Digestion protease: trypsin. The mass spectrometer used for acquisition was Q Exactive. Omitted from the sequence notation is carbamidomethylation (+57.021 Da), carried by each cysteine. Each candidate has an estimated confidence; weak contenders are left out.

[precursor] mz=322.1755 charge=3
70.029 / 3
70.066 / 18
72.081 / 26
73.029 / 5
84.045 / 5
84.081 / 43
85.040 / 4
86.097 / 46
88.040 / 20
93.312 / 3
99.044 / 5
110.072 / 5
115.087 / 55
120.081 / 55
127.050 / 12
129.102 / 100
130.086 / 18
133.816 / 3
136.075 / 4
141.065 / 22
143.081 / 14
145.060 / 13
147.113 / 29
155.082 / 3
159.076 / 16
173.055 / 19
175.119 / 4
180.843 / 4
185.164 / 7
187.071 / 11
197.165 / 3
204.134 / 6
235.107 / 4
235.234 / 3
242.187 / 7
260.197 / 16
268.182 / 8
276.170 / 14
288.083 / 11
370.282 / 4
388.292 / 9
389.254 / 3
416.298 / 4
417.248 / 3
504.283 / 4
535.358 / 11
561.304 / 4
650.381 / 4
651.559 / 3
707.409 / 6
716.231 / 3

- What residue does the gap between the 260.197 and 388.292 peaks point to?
  Difference 128.095, in line with lysine (K) (residue mass 128.095).

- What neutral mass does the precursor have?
  First m/z − 1.00728, then × 3: 963.505 Da.

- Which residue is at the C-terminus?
  Lysine [K].

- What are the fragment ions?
  147.113 y1; 260.197 y2; 388.292 y3; 535.358 y4; 268.182 y4++; 650.381 y5; 707.409 y6; 143.081 b2; 129.102 y1-H2O; 130.086 y1-NH3; 242.187 y2-H2O; 370.282 y3-H2O; 115.087 a2; 288.083 internal DGD; 389.254 internal FKI; 504.283 internal DFKI; 84.081 imm(K-NH3); 86.097 imm(L/I); 88.040 imm(D); 120.081 imm(F)

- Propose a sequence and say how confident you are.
  AADGDFKIK (almost certain, 99%)

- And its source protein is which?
  Galectin-1 (Lgals1, P16045), residues 122 to 130.

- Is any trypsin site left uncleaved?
  1 (after K7).

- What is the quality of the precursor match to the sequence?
  The error is +2.2 ppm relative to the theoretical m/z of 322.1748.

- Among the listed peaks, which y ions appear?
  y1, y2, y3, y4, y5 and y6.